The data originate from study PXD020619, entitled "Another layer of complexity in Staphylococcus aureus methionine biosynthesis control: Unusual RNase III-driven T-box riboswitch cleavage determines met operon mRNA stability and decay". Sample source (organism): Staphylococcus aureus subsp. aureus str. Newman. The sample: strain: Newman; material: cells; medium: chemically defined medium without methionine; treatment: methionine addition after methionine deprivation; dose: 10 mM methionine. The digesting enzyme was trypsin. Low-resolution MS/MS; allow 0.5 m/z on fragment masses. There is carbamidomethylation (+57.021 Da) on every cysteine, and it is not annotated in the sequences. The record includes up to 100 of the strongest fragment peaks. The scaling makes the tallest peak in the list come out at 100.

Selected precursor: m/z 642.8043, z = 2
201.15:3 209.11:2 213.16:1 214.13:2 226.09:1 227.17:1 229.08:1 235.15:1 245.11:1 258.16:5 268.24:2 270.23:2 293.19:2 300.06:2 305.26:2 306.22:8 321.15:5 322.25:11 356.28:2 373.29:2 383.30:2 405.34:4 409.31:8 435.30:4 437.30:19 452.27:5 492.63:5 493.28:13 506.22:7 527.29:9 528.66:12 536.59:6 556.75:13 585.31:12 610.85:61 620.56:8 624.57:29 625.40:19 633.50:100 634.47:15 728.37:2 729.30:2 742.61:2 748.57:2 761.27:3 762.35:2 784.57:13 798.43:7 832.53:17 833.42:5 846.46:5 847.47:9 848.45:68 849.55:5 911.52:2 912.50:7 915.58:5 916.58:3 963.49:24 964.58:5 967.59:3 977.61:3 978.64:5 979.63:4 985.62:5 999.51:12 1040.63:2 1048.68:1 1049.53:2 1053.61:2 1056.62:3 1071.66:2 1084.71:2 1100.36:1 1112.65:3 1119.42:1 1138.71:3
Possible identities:
1) DIAHPINSDM[Oxidation]R: very high
Elemental formula: C52H85N17O19S
Calculated mass: 1283.5928 Da
Intensity explained: 44%
Bonds covered: 5 of 10
From protein: Putative septation protein SpoVG (spoVG, A6QEF1)
Location: 59-69
Stretches of unproven order: P5-D9, M10-R11
Annotated peaks: a2 (201.15); y2 (322.25); a4 (409.31); b4 or y3 (437.30); y8(2+) (493.28); y4-H2O (506.22); y10(2+) (585.31); precursor-H2O(2+) (633.50); y7 (848.45); y7 isotope (849.55); b9 (963.49); b9 isotope (964.58); y8-H2O (967.59); y8 (985.62); y9 (1056.62)